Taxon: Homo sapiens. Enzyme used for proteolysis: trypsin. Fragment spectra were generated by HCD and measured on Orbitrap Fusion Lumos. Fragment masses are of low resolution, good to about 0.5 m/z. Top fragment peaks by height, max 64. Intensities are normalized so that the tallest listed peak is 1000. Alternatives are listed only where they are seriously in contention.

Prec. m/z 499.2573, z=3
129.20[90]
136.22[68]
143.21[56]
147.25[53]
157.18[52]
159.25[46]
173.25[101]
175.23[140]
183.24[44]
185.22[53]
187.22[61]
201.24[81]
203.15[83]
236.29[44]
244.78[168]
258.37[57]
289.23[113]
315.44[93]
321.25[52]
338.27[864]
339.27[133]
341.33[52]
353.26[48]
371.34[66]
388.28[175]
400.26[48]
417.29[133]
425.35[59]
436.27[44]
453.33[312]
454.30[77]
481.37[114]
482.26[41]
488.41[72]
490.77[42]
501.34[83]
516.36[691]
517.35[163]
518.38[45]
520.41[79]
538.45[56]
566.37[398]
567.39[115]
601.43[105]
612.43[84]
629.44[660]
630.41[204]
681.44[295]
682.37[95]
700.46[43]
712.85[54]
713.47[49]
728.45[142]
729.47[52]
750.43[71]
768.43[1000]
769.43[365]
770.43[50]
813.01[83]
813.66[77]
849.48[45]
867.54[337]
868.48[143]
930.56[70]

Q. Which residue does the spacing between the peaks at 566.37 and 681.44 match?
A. Gap: 115.07 | Match: aspartate (D) | Residue mass: 115.03

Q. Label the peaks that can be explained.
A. immonium Y = 136.22, y1-H2O = 157.18, y1 = 175.23, b2 = 289.23, b5 2+ = 315.44, y2-NH3 = 321.25, y2 = 338.27, y5 2+ = 341.33, b3-NH3 = 400.26, b3 = 417.29, y7-H2O 2+ = 425.35, y3-NH3 = 436.27, y3 = 453.33, y3 13C = 454.30, y8 2+ = 490.77, b4 = 516.36, b4 13C = 517.35, y4 = 566.37, y4 13C = 567.39, a5 = 601.43, b5-NH3 = 612.43, b5 = 629.44, b5 13C = 630.41, y5 = 681.44, y5 13C = 682.37, b6 = 728.45, b6 13C = 729.47, y6-H2O = 750.43, y6 = 768.43, y6 13C = 769.43, y7-H2O = 849.48, y7 = 867.54, y7 13C = 868.48, b8 = 930.56

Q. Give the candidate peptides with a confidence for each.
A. {"KC(+57.02)QVLVSDIDYR": 0.99}

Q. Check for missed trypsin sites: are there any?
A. Number missed: 1, directly after K1.

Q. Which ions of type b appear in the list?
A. b2, b3, b4, b5, b6 and b8.